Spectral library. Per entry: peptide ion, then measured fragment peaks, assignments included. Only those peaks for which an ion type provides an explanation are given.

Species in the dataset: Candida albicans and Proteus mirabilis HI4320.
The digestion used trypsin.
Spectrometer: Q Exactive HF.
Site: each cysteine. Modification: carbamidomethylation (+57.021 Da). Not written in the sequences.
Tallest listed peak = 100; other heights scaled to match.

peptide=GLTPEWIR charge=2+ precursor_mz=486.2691
143.118 100 a2+
158.093 30 y1-NH3+
171.113 47 b2+
175.118 49 y1+
244.166 24 a3+
474.284 68 y3+
603.326 53 y4+
700.372 73 y5+
P(correct): 99%

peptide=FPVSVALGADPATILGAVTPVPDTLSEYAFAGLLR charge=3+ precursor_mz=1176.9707
120.081 6 immonium F
169.097 8 PA internal
169.133 38 PV-CO internal
171.113 17 VA internal
175.119 20 y1+
185.092 6 DP-CO internal
187.144 10 TI-CO internal
197.128 22 PV internal
199.107 10 TP internal
199.181 8 IL-CO internal
201.123 18 VT internal
213.087 15 DP internal
215.139 7 TI internal
217.134 8 a2+
227.174 8 IL internal
228.134 7 GAV internal
242.150 16 ALG internal
245.129 13 b2+
252.134 65 PAT-H2O internal
266.149 8 PVS-H2O internal
270.144 19 PAT internal
272.163 12 AVT internal
280.165 6 VTP-H2O internal
284.160 7 PVS internal
284.196 17 VAL internal
288.203 7 y2+
296.123 12 PDT-H2O internal
298.176 11 VTP internal
314.134 22 PDT internal
329.181 14 GAVT internal
344.197 10 b3+
355.235 7 ILGA internal
357.178 6 LGAD internal
383.231 14 PVSV internal
409.208 8 PVPD internal
413.215 10 b4-H2O+
427.217 8 PDTL internal
431.227 8 b4+
454.266 9 PVSVA internal
458.310 14 y4+
502.301 8 a5+
512.284 12 b5-H2O+
529.346 14 y5+
530.292 17 b5+
567.350 10 PVSVAL internal
601.338 21 b6+
661.864 33 y12-H2O++
676.422 13 y6+
686.421 6 a7+
696.408 10 b7-H2O+
714.419 25 b7+
747.452 20 y7+
771.435 7 b8+
824.474 6 b9-H2O+
842.474 14 b9+
910.518 25 y8+
939.488 6 b10-H2O+
957.505 81 b10+
1039.556 11 y9+
1125.592 12 b12+
1126.585 31 y10+
1208.631 49 b13-H2O+
1226.636 24 b13+
1239.653 8 y11+
1322.691 6 y12-H2O+
1339.715 7 b14+
1340.721 38 y12+
1552.804 69 y14+
1651.867 6 y15+
1748.929 100 y16+
P(correct): 99%

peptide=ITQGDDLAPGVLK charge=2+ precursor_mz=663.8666
129.102 16 y1-H2O+
130.086 9 y1-NH3+
147.113 13 y1+
155.081 13 PG internal
158.093 2 QG-CO internal
186.087 4 QG internal
187.144 20 a2+
197.128 10 b2-H2O+
201.123 5 DL-CO internal
202.120 2 TQ-CO internal
212.103 4 TQ-H2O internal
215.139 11 b2+
226.118 3 APG internal
229.118 6 DL internal
230.113 13 TQ internal
242.186 4 y2-H2O+
254.150 31 PGV internal
260.196 25 y2+
287.135 3 TQG internal
288.082 4 GDD internal
301.112 3 QGD internal
325.186 9 b3-H2O+
359.265 4 y3+
367.234 18 PGVL internal
401.168 3 GDDL internal
416.143 2 QGDD internal
416.287 4 y4+
513.339 100 y5+
584.376 25 y6+
697.461 8 y7+
812.486 5 y8+
927.508 4 y9+
984.536 20 y10+
P(correct): 99%